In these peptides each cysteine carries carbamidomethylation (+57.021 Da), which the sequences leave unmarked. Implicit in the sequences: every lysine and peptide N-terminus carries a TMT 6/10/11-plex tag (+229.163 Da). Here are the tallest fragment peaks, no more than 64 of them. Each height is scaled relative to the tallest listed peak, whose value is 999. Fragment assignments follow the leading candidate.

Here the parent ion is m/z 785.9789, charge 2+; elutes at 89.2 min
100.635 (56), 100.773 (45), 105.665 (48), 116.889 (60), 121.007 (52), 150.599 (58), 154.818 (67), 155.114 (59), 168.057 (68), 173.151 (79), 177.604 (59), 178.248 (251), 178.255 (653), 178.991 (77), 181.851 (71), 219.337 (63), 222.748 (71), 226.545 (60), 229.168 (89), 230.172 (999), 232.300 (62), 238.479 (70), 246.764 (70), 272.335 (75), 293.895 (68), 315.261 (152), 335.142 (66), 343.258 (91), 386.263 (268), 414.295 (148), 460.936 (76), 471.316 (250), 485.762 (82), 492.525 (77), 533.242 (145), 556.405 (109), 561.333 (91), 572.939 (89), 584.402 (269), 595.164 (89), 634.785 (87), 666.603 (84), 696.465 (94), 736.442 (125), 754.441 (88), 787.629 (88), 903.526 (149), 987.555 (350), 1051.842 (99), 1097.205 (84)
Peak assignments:
- y3, 335.142
- y5, 533.242
- y7, 987.555
- b1, 343.258
- b2, 414.295
- b3, 471.316
- b4, 584.402
- a1, 315.261
- a4, 556.405
- tag ion, 230.172
Top hit: IAGLPKPTGCV, probability 98%
Mods: only the fixed ones
Chemical formula: C65[13C]8H125N15[15N]2O18S
Mass error: +7.3 ppm
Bond coverage: 6 of 10
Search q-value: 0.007
Protein match: Sulfur relay protein, TusE/DsrC/DsvC family (Dhaf_0261, B8G0R0)
Location: 95-105
Organism: Desulfitobacterium hafniense
Observed mass: 1569.943 Da

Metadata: Source organism: Desulfitobacterium hafniense DCB-2. Recorded for this sample: strain: DCB-2; material: cells; extract: OFF-Gel peptide fraction; fraction: 12. Protein cleavage by trypsin. Run on Orbitrap Fusion Lumos, fragmented with HCD.